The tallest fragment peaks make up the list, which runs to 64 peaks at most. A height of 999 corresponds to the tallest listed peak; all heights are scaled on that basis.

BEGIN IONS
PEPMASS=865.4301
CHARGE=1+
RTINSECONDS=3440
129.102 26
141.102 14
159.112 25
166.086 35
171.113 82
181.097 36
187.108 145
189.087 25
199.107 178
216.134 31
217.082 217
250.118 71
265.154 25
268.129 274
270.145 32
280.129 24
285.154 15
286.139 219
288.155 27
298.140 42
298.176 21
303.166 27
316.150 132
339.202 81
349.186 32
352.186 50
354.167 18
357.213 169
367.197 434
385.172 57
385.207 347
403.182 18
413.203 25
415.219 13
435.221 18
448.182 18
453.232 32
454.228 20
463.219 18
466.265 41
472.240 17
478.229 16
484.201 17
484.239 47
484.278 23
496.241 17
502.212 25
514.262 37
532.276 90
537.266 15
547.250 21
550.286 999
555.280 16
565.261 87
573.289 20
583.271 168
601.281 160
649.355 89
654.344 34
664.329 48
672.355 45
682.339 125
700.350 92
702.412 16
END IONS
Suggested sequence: SEVPTSVF
P(correct): 99%
Monoisotopic mass: 864.4229 Da
Error: -0.1 ppm
Matched intensity: 70%
Peak annotations: internal-SV-CO = 159.112, y1 = 166.086, internal-PT-CO = 171.113, internal-PT-H2O = 181.097, internal-SV = 187.108, a2 = 189.087, internal-PT = 199.107, b2 = 217.082, y2 = 265.154, internal-PTS-H2O = 268.129, internal-PTS = 286.139, a3 = 288.155, internal-VPT = 298.176, b3 = 316.150, y3 = 352.186, a4 = 385.207, b4 = 413.203, y4-H2O = 435.221, y4 = 453.232, b5-H2O = 496.241, y5-H2O = 532.276, y5 = 550.286, a6 = 573.289, b6-H2O = 583.271, b6 = 601.281, y6 = 649.355, a7 = 672.355, b7-H2O = 682.339, b7 = 700.350

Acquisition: Source organism: Homo sapiens. Recorded for this sample: strain: LP-1; material: cell line MHC class I immunopeptides; extract: sequential acetonitrile elution (mix). The peptides under study were measured in the absence of a protease digestion step. The peptide ions were fragmented by HCD; the mass spectrometer was Q Exactive.